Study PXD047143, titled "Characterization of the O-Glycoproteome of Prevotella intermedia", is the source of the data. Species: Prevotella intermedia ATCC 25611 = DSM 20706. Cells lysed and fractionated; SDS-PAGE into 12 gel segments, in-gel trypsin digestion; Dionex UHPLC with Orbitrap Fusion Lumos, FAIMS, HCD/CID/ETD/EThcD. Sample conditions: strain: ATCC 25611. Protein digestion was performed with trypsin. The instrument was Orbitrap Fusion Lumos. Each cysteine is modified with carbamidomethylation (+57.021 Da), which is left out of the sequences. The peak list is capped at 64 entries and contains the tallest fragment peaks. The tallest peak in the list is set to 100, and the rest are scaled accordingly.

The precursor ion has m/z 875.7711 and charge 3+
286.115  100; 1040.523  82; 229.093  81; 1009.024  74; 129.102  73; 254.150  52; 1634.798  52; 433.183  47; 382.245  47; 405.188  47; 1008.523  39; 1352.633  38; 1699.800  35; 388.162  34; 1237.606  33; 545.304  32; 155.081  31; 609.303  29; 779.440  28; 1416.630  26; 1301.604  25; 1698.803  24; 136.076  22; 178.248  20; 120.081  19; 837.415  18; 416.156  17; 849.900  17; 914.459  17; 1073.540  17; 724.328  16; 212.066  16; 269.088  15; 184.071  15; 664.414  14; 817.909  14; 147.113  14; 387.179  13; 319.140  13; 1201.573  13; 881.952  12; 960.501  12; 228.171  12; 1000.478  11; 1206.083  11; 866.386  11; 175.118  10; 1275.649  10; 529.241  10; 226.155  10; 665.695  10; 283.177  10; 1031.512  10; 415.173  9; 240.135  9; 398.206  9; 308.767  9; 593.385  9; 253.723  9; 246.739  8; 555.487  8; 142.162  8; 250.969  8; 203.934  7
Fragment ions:
175.118	y(1) +R
609.303	y(5)
724.328	y(6) +D
837.415	y(7) +I
1000.478	y(8) +Y
1301.604	y(11) +TAE
1416.630	y(12) +N[Deamidated]
1698.803	y(15) +PGK
849.900	y(15) 2+
1040.523	y(19) 2+
229.093	b(2) +NN
286.115	b(3) +G
433.183	b(4) +F
405.188	y(3)-H2O
545.304	y(5)-CH4SO
1237.606	y(11)-CH4SO
1352.633	y(12)-CH4SO
1634.798	y(15)-CH4SO
817.909	y(15)-CH4SO 2+
1008.523	y(19)-CH4SO 2+
1031.512	y(19)-H2O 2+
212.066	b(2)-NH3
269.088	b(3)-NH3
415.173	b(4)-H2O
416.156	b(4)-NH3
529.241	b(5)-NH3
155.081	internal PG
226.155	internal KP
228.171	internal VK
254.150	internal PGV
283.177	internal KPG
319.140	internal NGF
382.245	internal PGVK
398.206	internal PGKN[Deamidated]
120.081	immonium F
136.076	immonium Y
1009.024	y(19)-CH4SO 2+ iso1
1699.800	y(15) iso1
Best hit: NNGFIPGVKPGKN[Deamidated]TAEYIDSVM[Oxidation]TR (98%)
Modifications: deamidation on N13 and oxidation on M22; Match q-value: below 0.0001; Organism: Prevotella intermedia